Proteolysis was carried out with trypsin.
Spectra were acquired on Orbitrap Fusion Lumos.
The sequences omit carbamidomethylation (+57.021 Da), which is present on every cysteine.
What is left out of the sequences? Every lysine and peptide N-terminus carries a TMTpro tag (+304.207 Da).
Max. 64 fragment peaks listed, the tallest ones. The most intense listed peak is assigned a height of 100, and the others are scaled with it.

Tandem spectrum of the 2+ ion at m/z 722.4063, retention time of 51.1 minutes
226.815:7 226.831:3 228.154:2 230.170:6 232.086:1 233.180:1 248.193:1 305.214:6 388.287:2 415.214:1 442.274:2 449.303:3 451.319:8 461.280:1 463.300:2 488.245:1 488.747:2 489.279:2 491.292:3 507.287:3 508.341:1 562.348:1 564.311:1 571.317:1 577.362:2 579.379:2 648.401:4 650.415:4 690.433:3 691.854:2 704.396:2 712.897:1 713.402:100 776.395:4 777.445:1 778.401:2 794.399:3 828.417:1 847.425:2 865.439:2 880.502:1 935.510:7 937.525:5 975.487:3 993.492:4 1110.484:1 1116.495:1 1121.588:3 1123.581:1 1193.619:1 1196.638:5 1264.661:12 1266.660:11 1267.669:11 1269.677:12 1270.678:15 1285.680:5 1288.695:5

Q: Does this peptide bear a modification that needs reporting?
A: Yes, the peptide bears oxidation on W1.

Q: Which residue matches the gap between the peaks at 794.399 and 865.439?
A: The spacing of 71.040 matches alanine (A), whose residue mass is 71.037.

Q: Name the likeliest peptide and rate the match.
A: W(+15.99)GTEAQK (90%)

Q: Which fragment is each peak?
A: whole tag (305.214), y1 (451.319), b1 (507.287), y2-NH3 (562.348), b2 (564.311), y2 (579.379), y3 (650.415), prec-H2O 2+ (713.402), b4-H2O (776.395), b4 (794.399), b5-H2O (847.425), b5 (865.439), y5 (880.502), y6 (937.525), b6-H2O (975.487), b6 (993.492)

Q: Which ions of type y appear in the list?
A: y1, y2, y3, y5 and y6.

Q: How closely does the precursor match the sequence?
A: Expected m/z 722.4080; deviation -2.4 ppm.

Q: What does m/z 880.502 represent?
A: Identity of m/z 880.502: y5 - the last 5 residues (TEAQK), charge 1+.

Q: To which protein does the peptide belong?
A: Short/branched chain specific acyl-CoA dehydrogenase, mitochondrial (Bd1973, Q6MLN4), residues 110 to 116.